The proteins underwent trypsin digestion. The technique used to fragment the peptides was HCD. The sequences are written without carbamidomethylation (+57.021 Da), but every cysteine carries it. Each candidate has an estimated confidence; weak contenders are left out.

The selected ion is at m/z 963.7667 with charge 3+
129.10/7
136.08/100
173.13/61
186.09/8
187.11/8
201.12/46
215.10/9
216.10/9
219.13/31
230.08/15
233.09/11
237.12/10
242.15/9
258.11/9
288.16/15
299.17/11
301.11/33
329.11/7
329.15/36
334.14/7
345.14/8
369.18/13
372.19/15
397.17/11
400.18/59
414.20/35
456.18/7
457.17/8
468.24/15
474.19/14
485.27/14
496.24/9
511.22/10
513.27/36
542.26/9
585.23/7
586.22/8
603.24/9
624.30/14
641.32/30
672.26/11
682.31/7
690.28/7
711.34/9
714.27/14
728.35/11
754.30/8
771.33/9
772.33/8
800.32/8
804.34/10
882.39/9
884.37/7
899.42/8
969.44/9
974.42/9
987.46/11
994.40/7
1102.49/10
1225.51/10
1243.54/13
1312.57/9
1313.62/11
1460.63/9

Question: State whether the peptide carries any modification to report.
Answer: Nope.

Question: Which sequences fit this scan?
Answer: VDNALQSGNSQESVTEQDSKDSTYSLS
Probability correct: 99%
Competing matches: none close

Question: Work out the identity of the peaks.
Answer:
* 136.08 = Imm-Y
* 186.09 = internal NA
* 187.11 = a2
* 201.12 = y2-H2O
* 215.10 = b2
* 216.10 = internal QS
* 219.13 = y2
* 230.08 = internal DN
* 242.15 = internal LQ
* 258.11 = internal QE
* 288.16 = y3-H2O
* 299.17 = internal NAL
* 301.11 = internal DNA
* 329.15 = b3
* 345.14 = internal SQE
* 372.19 = a4
* 400.18 = b4
* 414.20 = internal DNAL
* 485.27 = a5
* 496.24 = b5-NH3
* 513.27 = b5
* 624.30 = b6-NH3
* 641.32 = b6
* 711.34 = b7-NH3
* 728.35 = b7
* 772.33 = y7
* 882.39 = b9-NH3
* 899.42 = b9
* 969.44 = b10-NH3
* 987.46 = y9
* 1102.49 = y10
* 1243.54 = b12
* 1312.57 = b13-H2O
* 1460.63 = y13

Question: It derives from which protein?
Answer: Immunoglobulin kappa constant (IGKC, P01834), residues 43 to 69 (shared; other genes: 1).

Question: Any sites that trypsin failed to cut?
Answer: Missed cleavages: 1; C-terminal to K20.

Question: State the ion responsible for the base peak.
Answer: The ion observed at m/z 136.08 is Imm-Y. It represents the immonium ion of tyrosine.

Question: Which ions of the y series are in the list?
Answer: y2, y7, y9, y10 and y13.